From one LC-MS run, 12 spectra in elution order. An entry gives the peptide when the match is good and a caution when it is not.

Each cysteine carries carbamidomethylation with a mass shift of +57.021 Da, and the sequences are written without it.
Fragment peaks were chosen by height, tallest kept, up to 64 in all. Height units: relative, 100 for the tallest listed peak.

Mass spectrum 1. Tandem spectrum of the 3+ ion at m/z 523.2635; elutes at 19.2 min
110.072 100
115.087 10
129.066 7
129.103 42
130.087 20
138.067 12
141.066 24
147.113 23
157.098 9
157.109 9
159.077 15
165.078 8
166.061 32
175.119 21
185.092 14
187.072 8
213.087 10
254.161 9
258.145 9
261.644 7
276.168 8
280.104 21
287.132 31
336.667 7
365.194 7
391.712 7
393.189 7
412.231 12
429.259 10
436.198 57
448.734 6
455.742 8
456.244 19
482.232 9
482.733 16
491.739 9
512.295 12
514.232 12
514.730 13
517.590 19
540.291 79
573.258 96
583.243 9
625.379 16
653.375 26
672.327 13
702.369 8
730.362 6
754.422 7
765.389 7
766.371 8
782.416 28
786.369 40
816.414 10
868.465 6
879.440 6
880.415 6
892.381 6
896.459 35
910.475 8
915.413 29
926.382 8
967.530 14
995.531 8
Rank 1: RPASQIENVHCTR
Certainty: 0.99
Molecular formula: C63H106N24O21S
Monoisotopic mass: 1566.7685 Da
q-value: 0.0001
Protein match: SUEL-type lectin domain-containing protein (LOC115584335, A0A671TZP2)
Protein positions: 165-177
Taxon: Sparus aurata
Explained peaks:
Imm-H 110.07
y4 573.26
b5 540.29
y3 436.20
y6 786.37
b8 896.46
y4++ 287.13
y7 915.41
b7 782.42
b6 653.38
int AS-H2O 141.07
y1 175.12
precursor-NH3+++ 517.59
int IENV 456.24
a6 625.38
int AS 159.08
a9 967.53
y5 672.33
a5 512.30
b4 412.23
b2 254.16
y1-H2O 157.11
y2 276.17
b9 995.53
a7 754.42
y5++ 336.67
b7++ 391.71
b7-NH3 765.39
b5-H2O++ 261.64
a8 868.47
b8-NH3 879.44
b8++ 448.73

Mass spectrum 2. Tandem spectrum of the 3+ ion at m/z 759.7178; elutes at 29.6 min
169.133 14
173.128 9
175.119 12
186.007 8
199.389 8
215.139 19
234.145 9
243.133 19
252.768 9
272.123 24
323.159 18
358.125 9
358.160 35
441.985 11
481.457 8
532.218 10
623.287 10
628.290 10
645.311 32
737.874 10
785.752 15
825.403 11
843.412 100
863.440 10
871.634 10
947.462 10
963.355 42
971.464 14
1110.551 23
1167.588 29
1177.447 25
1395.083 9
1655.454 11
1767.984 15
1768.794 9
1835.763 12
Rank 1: TSTVVTQHQQPVQPTPMQNR
Certainty: 0.90
Molecular formula: C95H157N31O32S
Monoisotopic mass: 2276.1332 Da
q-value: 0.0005
Protein match: PDZ and LIM domain protein 7 (PDLIM7, A0A671UTD6)
Protein positions: 178-197
Taxon: Sparus aurata
Explained peaks:
y7 843.41
y5 645.31
y10 1167.59
b3-H2O 272.12
b10 1110.55
y5++ 323.16
y8 971.46
y1 175.12
y7-H2O 825.40
y5-NH3 628.29

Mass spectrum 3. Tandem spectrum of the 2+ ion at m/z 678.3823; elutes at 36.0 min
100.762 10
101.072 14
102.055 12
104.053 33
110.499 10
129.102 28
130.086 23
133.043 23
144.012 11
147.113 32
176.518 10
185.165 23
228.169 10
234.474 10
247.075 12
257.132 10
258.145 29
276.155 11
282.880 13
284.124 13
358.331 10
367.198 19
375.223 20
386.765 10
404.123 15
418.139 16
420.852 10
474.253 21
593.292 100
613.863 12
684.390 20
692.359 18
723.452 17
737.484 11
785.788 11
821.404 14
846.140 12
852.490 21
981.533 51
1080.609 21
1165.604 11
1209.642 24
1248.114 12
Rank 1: VTIRGPVEEVEK
Certainty: 0.90
Molecular formula: C59H102N16O20
Monoisotopic mass: 1354.7456 Da
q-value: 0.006
Protein match: Vigilin (HDLBP, A0A671VJ82)
Protein positions: 704-715
Taxon: Sparus aurata
Explained peaks:
b9 981.53
y1 147.11
y2-H2O 258.15
y1-H2O 129.10
b11 1209.64
y1-NH3 130.09
b10 1080.61
b8 852.49
y3 375.22
b7 723.45
Imm-E 102.06
y2 276.16
Probable co-eluting peptide: MDCQEVPEGYK/2 at m/z 678.28, with b2 247.08, y3 367.20, y5 593.29, y6 692.36, y7 821.40

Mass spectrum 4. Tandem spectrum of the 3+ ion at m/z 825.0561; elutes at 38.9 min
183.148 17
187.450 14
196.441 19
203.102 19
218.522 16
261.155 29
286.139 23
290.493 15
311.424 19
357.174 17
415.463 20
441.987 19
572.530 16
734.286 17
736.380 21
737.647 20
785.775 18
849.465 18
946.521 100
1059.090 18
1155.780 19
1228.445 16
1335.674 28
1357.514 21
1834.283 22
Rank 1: TTTASDTASNTSTNSSPLSSSTINK
Certainty: 0.90
Molecular formula: C97H165N29O46
Monoisotopic mass: 2472.1463 Da
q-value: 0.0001
Protein match: PDS5 cohesin associated factor A (PDS5A, A0A671TFZ7)
Protein positions: 1151-1175
Taxon: Sparus aurata
Explained peaks:
y9 946.52
y2 261.16
y13 1335.67
b3-H2O 286.14
y7 736.38
b2 203.10
y8 849.47
b4-H2O 357.17

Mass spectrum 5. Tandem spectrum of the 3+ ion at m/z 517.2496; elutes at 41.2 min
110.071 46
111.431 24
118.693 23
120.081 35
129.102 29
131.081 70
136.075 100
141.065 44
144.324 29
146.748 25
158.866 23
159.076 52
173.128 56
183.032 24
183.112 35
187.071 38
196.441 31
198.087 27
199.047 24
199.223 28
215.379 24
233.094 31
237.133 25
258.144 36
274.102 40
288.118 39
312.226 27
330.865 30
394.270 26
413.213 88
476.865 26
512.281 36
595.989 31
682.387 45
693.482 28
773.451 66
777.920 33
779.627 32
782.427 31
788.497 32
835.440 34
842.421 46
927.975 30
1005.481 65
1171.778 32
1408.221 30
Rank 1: ASGETVYCGLVHEK
Certainty: 0.90
Molecular formula: C66H104N18O23S
Monoisotopic mass: 1548.7242 Da
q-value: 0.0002
Protein match: 60S ribosomal protein L18a (RPL18A, A0A671WMB1)
Protein positions: 57-70
Taxon: Sparus aurata
Explained peaks:
Imm-Y 136.08
y3 413.21
a2 131.08
y8 1005.48
b2 159.08
Imm-H 110.07
y7 842.42
y6 682.39
b2-H2O 141.07
int SGE 274.10
int GET 288.12
y4 512.28
y2-H2O 258.14
y1-H2O 129.10
b3-H2O 198.09

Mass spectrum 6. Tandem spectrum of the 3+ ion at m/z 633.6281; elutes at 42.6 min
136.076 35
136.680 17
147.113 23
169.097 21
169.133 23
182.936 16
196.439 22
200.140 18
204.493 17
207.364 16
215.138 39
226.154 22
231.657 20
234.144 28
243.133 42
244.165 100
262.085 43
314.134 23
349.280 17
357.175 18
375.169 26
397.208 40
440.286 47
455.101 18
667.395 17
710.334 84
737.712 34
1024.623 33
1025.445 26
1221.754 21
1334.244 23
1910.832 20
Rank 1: TCLLKEEGEEPTDYSK
Certainty: 0.90
Molecular formula: C80H127N19O32S
Monoisotopic mass: 1897.8615 Da
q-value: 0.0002
Protein match: Glutamine synthetase (GLUL, A0A671V013)
Protein positions: 381-396
Taxon: Sparus aurata
Explained peaks:
y6 710.33
b2 262.09
y3 397.21
Imm-Y 136.08
y2 234.14
y9 1025.45
b3 375.17
int PTD 314.13
y1 147.11

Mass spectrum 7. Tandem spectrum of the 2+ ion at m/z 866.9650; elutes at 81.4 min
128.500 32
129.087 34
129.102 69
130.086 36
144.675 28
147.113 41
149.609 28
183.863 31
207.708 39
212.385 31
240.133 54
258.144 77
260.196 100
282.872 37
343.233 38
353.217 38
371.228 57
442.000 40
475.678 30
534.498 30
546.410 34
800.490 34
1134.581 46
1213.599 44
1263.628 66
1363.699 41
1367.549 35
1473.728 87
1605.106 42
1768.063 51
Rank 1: LGSLVENNERVFDLK
Certainty: 0.90
Molecular formula: C76H125N21O25
Monoisotopic mass: 1731.9155 Da
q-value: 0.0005
Protein match: Eukaryotic translation initiation factor 3 subunit C (EIF3C, A0A671YKL5)
Protein positions: 861-875
Taxon: Sparus aurata
Explained peaks:
y2 260.20
b13 1473.73
b3 258.14
y1-H2O 129.10
y10 1263.63
b4 371.23
b3-H2O 240.13
y9 1134.58
y1 147.11
a4 343.23
b4-H2O 353.22
y1-NH3 130.09

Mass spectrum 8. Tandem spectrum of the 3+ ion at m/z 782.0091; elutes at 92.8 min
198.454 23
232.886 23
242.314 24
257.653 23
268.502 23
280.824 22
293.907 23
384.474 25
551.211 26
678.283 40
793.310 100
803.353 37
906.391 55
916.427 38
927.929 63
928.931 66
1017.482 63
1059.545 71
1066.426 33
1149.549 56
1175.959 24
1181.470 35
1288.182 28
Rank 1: DGRFSDDLCNFTLSDNENPK
Certainty: 0.90
Molecular formula: C97H146N28O38S
Monoisotopic mass: 2343.0074 Da
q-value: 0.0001
Protein match: Protein FAM111A-like (LOC115589220, A0A671UJ99)
Protein positions: 162-181
Taxon: Sparus aurata
Explained peaks:
b7 793.31
y9 1017.48
b8 906.39
b6 678.28
y8 916.43
y7 803.35
b9 1066.43

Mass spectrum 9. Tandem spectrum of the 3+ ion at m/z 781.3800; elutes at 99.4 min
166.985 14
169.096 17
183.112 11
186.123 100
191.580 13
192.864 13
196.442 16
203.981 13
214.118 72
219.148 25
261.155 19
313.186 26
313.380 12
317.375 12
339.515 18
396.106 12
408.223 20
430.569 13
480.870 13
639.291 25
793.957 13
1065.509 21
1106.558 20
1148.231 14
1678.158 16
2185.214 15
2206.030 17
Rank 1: NVVFVDLGHSGYQTSVCAFNK
Certainty: 0.90
Molecular formula: C104H156N28O32S
Monoisotopic mass: 2341.1161 Da
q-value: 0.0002
Protein match: Heat shock protein 4b (HSPA4, A0A671WZR4)
Protein positions: 197-217
Taxon: Sparus aurata
Explained peaks:
a2 186.12
b2 214.12
b3 313.19
y5 639.29
y3 408.22
y2 261.16

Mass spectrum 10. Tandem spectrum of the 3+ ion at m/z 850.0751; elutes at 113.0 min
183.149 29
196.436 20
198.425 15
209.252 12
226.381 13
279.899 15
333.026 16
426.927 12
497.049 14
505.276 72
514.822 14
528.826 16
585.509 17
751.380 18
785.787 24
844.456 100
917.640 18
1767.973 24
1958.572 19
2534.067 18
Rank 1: KPASGFYDTSMEQYVPLEPNFK
Certainty: 0.60
Explained peaks:
y7 844.46
y4 505.28
b7 751.38

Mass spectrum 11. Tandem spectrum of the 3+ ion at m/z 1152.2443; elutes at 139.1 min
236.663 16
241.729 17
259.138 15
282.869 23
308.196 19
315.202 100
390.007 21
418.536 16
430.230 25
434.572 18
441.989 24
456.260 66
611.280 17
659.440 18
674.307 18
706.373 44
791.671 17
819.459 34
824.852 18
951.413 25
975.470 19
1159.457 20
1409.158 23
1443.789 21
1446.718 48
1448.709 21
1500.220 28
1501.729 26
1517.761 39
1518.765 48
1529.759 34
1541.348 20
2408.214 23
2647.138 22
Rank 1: LVWGPYGMDSGAHPSGVLIAGGENGNVILYDPAK
Certainty: 0.60
Explained peaks:
y3 315.20
b4 456.26
y15 13C 1518.77
y14 1446.72
y6 706.37
y15 1517.76
y7 819.46
y30++ 1500.22
y4 430.23

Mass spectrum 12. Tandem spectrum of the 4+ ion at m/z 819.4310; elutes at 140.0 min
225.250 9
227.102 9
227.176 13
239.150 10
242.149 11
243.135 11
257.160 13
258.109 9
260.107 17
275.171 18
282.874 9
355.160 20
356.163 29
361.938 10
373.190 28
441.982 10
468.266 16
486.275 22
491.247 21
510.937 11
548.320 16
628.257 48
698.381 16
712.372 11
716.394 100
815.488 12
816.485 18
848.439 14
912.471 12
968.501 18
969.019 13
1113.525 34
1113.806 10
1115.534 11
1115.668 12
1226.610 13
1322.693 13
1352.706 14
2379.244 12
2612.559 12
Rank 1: QMLLPEQSADLLLEAQAATGHIIDPKTDQK
Certainty: 0.90
Molecular formula: C142H236N38O48S
Monoisotopic mass: 3273.6915 Da
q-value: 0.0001
Protein match: Desmoplakin b (LOC115591463, A0A671W225)
Taxon: Sparus aurata
Explained peaks:
y6 716.39
int PEQSAD 628.26
b10 1113.53
b3-NH3 356.16
b3 373.19
b4 486.28
y4 491.25
int PEQ 355.16
y2 275.17
b2 260.11
y6-H2O 698.38
b4-H2O 468.27
y12 1352.71
b11 1226.61
int LL 227.18
y2-H2O 257.16
b6 712.37
int LE 243.14
int PE 227.10
int EQ 258.11

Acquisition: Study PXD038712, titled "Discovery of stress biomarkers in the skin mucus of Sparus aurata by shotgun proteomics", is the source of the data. Sampled organism(s): Sparus aurata. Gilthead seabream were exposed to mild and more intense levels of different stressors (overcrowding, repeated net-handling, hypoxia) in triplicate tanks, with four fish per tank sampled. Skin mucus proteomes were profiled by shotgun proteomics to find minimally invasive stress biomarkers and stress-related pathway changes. Recorded for this sample: material: skin mucus; treatment: hypoxia. Proteolysis was carried out with trypsin. The mass spectrometer was Q Exactive.